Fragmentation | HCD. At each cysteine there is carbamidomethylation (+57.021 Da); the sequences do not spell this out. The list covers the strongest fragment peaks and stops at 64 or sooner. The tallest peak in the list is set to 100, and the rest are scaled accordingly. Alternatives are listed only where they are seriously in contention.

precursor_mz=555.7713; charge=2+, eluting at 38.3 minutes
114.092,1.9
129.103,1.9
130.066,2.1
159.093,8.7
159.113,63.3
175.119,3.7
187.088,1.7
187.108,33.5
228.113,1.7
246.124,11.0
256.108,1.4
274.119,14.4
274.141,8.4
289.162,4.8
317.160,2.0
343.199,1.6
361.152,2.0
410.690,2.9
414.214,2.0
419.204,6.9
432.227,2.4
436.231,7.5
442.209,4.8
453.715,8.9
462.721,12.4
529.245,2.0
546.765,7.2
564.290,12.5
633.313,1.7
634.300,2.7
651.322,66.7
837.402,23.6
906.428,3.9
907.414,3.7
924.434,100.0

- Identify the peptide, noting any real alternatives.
  SVSWSQFNR (0.99)

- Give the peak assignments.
  immonium W	159.093
a_2	159.113
y_1	175.119
b_2	187.108
SW-28 internal	246.124
SW-18 internal	256.108
SW internal	274.119
b_3	274.141
y_2	289.162
y_5-18^2+	317.160
SWS internal	361.152
y_6-17^2+	410.690
y_6^2+	419.204
y_3	436.231
b_4-18	442.209
y_7-18^2+	453.715
y_7^2+	462.721
b_5-18	529.245
prec-18^2+	546.765
y_4	564.290
y_5-18	633.313
y_5-17	634.300
y_5	651.322
y_6	837.402
y_7-18	906.428
y_7-17	907.414
y_7	924.434

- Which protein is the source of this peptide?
  Signal transducer and activator of transcription 5A (STAT5A, P42229), residues 552 to 560 (other genes whose proteins hold it: 1).